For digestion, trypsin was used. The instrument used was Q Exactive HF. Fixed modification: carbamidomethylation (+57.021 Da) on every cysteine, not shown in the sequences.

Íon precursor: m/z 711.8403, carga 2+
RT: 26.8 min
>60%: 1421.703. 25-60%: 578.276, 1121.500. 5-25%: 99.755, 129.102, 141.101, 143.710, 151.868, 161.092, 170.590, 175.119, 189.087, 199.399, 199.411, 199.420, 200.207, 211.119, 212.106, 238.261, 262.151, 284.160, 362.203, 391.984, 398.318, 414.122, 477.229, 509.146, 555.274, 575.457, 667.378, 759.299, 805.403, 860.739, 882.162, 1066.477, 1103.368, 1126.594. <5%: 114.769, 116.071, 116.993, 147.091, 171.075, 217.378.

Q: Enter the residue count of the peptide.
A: Number of residues: 13.

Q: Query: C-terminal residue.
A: Lysine, symbol K.

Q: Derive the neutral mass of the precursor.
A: With 1.00728 as the proton mass, (m/z − 1.00728) × 2 = 1421.666 Da.

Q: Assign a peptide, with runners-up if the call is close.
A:
#1 STISNDNITDSQK (prob. 99%)

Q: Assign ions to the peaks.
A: 578.276 is y5+, 1121.500 is y10+, 129.102 is y1-H2O+, 189.087 is b2+, 362.203 is y3+, 284.160 is b3-H2O+, 805.403 is y7+, 161.092 is a2+, 477.229 is y4+, 171.075 is b2-H2O+

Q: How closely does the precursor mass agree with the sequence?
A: A theoretical m/z of 711.8390 puts the error at +1.8 ppm.